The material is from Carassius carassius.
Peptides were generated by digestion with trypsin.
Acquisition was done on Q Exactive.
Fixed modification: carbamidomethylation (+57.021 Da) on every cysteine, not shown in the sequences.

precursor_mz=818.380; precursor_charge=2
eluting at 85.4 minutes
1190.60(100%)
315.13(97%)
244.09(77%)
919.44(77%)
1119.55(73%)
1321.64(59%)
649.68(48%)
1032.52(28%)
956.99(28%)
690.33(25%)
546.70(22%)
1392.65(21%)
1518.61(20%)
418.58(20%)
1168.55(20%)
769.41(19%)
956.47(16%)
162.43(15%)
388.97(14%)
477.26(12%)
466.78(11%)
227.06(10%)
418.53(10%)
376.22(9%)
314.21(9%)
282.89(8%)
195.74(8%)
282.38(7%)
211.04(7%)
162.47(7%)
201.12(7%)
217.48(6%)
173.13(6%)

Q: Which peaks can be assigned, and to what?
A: 690.33 (y6); 919.44 (y8); 1032.52 (y9); 1119.55 (y10); 1190.60 (y11); 1321.64 (y12); 1392.65 (y13); 244.09 (b2); 315.13 (b3); 227.06 (b2-NH3); 173.13 (SL-CO internal); 201.12 (SL internal)

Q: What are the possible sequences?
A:
* DQAMASLTQGIEDEK [99%]

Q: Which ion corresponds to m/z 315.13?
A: It is b3 at m/z 315.13: the first 3 residues (DQA), charge 1+.